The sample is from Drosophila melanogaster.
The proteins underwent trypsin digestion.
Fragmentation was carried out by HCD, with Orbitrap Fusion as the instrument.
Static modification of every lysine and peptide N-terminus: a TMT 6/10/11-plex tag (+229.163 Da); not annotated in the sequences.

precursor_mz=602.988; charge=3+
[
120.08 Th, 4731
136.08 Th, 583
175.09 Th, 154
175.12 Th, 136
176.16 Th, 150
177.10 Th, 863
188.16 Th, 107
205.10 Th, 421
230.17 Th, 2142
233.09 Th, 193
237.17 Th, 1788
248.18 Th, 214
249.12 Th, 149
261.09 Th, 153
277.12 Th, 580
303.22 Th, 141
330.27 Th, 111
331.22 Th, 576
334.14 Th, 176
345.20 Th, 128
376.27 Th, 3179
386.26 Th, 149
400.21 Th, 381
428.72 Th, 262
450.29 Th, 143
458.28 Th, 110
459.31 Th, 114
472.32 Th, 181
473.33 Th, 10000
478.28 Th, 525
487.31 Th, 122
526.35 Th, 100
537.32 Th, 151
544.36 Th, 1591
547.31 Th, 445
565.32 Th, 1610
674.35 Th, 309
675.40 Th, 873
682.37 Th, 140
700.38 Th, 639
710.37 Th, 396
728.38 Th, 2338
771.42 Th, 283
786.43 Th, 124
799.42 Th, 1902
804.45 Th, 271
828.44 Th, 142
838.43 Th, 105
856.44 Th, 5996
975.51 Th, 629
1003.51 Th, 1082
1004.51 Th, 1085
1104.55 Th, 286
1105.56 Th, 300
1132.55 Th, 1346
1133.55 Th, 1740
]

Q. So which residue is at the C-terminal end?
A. Lysine, i.e. K.

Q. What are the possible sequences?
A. TFSYAGFEMAPK (confidence 99%)

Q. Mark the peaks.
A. 120.08 = immonium F; 136.08 = immonium Y; 177.10 = int GF-CO; 205.10 = int GF; 230.17 = whole tag; 233.09 = int EM-CO; 237.17 = y2++; 249.12 = int FE-CO; 261.09 = int EM; 277.12 = int FE; 303.22 = a1; 331.22 = b1; 334.14 = int GFE; 376.27 = y1; 450.29 = a2; 473.33 = y2; 478.28 = b2; 526.35 = y3-H2O; 537.32 = a3; 544.36 = y3; 547.31 = b3-H2O; 565.32 = b3; 675.40 = y4; 700.38 = a4; 710.37 = b4-H2O; 728.38 = b4; 771.42 = a5; 786.43 = y5-H2O; 799.42 = b5; 804.45 = y5; 828.44 = a6; 838.43 = b6-H2O; 856.44 = b6; 975.51 = a7; 1003.51 = b7; 1004.51 = b7 iso1; 1104.55 = a8; 1105.56 = a8 iso1; 1132.55 = b8; 1133.55 = b8 iso1